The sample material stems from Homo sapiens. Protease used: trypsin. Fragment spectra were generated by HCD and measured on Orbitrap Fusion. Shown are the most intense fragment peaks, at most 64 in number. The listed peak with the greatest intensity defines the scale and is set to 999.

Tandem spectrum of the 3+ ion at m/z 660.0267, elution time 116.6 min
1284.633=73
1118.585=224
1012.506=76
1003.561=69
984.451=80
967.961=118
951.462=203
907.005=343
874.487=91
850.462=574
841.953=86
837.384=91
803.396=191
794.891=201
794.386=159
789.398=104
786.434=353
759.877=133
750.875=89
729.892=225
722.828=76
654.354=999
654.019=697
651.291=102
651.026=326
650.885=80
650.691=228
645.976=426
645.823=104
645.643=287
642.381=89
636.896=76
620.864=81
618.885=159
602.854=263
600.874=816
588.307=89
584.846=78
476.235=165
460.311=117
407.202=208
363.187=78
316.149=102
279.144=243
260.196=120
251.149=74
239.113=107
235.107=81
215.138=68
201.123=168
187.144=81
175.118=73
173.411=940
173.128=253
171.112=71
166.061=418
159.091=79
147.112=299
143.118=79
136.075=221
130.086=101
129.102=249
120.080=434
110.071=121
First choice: [Formyl]-HLQLAIRGDEELDSLIK (prob. 80%); alternatively something else (prob. 20%)
Measured neutral mass: 1977.058 Da
Peak assignments: y1 = 147.11, y2 = 260.20, y3++ = 187.14, y4 = 460.31, y13++ = 729.89, y14++ = 786.43, y15++ = 850.46, y16++ = 907.01, b1 = 166.06, b2 = 279.14, b3 = 407.20, b11++ = 645.82, b13++ = 759.88, b14++ = 803.40, y1-H2O = 129.10, y1-NH3 = 130.09, y15-NH3++ = 841.95, b13-H2O++ = 750.88, b14-H2O++ = 794.39, a2 = 251.15, precursor-H2O+++ = 654.02, precursor-NH3+++ = 654.35, int SL-CO = 173.13, int SL = 201.12, int LDS = 316.15, H immonium = 110.07, b14-H2O++ iso1 = 794.89